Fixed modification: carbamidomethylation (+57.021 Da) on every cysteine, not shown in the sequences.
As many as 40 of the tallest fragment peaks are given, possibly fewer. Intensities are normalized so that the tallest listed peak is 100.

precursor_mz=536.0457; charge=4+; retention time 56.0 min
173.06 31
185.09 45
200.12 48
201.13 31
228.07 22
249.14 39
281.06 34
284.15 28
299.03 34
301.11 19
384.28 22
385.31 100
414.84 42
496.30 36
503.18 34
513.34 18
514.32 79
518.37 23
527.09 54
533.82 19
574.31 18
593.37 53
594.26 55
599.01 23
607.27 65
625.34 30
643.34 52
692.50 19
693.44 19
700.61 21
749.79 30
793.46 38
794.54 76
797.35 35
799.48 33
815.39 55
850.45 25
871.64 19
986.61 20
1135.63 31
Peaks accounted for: [(185.09, "y1"), (284.15, "y2"), (385.31, "y3"), (514.32, "y4"), (643.34, "y5"), (815.39, "y7"), (228.07, "b2"), (574.31, "b5"), (533.82, "b9++"), (607.27, "b10++"), (749.79, "b13++"), (625.34, "y5-H2O"), (693.44, "b6-NH3"), (200.12, "a2"), (593.37, "y15+++ or y10-H2O++"), (692.50, "b6-H2O or b12++")]
Ranking:
#1 NLK[+8.0142]PIK[+8.0142]PMQFLGDEETVR[+10.0083] - firm, 99%
Modifications: a heavy SILAC label on K3, a heavy SILAC label on K6 and a heavy SILAC label on R18 | Elemental formula: C76[13C]18H155N17[15N]8O28S | Theoretical neutral mass: 2140.1561 Da | Explained intensity: 46% | Protein's organism: Homo sapiens | Measured neutral mass: 2140.154 Da

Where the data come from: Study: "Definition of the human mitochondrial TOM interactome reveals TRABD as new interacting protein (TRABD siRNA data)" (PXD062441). The sample originates from Homo sapiens. The study maps the human mitochondrial TOM complex interactome and identifies TRABD as a new interactor. In this dataset, HEK293 cells were treated with TRABD siRNA or non-targeting siRNA, SILAC labelled, and lysates were mixed to measure the effect of TRABD knockdown on the cellular proteome, in four biological replicates with a label switch. The sample: strain: HEK293 Flp-In T-REx; material: whole cell lysate; medium: SILAC DMEM high glucose with 10% dialyzed FBS; time: 72 h after siRNA transfection; silac mix: TRABD siRNA versus non-targeting siRNA. The digesting enzyme was trypsin. Spectra were acquired by HCD fragmentation; the instrument was Orbitrap Ascend. Expect fragment mass errors of up to 0.5 m/z.